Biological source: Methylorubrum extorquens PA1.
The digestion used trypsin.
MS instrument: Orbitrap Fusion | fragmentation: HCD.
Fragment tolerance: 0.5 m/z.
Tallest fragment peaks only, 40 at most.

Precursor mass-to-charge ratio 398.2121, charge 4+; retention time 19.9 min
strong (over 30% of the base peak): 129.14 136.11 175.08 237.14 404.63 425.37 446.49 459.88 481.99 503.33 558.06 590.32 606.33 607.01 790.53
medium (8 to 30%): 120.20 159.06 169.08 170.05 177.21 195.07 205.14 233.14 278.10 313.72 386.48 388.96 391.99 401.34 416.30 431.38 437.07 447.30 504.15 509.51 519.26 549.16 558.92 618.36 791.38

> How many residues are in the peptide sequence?
14 residues long.

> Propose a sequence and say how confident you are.
TYNPPVKGDSDKIR
Assignment confidence: 99%

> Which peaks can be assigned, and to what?
  136.11 Y immonium
  175.08 y1
  237.14 a2
  404.63 y11^3
  416.30 y3
  459.88 y8^2
  509.51 y9^2
  558.06 y10^2
  606.33 y11^2
  618.36 y5
  790.53 y7
  791.38 y7 M+1

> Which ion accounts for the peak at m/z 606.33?
m/z 606.33 corresponds to y11^2, i.e. the last 11 residues (PPVKGDSDKIR), charge 2+.